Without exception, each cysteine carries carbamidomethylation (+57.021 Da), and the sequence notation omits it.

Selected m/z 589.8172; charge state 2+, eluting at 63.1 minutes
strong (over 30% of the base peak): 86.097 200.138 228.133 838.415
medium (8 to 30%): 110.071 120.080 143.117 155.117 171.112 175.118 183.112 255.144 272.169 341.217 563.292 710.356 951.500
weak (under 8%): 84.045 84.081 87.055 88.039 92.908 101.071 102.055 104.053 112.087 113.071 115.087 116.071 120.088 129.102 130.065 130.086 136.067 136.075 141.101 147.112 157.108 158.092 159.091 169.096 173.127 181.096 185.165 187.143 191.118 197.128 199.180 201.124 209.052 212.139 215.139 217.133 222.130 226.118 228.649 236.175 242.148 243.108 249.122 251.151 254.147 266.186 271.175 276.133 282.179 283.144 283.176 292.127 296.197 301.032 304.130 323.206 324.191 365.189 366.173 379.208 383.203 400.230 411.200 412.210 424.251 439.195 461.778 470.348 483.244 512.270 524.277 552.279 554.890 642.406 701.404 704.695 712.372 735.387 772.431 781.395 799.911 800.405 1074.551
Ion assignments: 175.12 y1 +R; 272.17 y2 +P; 400.23 y3 +Q; 563.29 y4 +Y; 710.36 y5 +F; 781.40 y6 +A; 838.42 y7 +G; 951.50 y8 +I; 228.13 b2 +NL; 341.22 b3 +I; 157.11 y1-H2O; 158.09 y1-NH3; 255.14 y2-NH3; 383.20 y3-NH3; 411.20 y7-NH3²⁺; 524.28 y9-NH3²⁺; 323.21 b3-H2O; 324.19 b3-NH3; 87.06 a1; 200.14 a2; 143.12 internal IG-CO; 171.11 internal IG; 226.12 internal QP; 242.15 internal IGA; 276.13 internal GAF; 292.13 internal YQ; 439.20 internal FYQ; 84.05 immonium Q-NH3; 86.10 immonium L/I; 101.07 immonium Q; 112.09 immonium R-NH3; 120.08 immonium F; 136.08 immonium Y
Proposed peptides:
1. NLIGAFYQPR, probability 0.99
PTMs: none
Elemental formula: C55H83N15O14
Bonds covered: 8 of 9
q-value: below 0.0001
Species: Nitrospira moscoviensis
Neutral mass: 1177.620 Da

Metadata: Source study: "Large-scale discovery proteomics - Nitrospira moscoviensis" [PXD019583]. The sample was obtained from Nitrospira moscoviensis. Recorded for this sample: run type: fraction series; strain: M-1; genome: NZ_CP011801.1; material: cells; medium: NOB mineral salts medium with nitrite; setting: membrane bioreactor, steady state; extract: soluble protein fraction, high pH reversed-phase fractionated; fraction: high pH fraction 6. Peptides were produced with trypsin as the protease. Instrument = Q Exactive.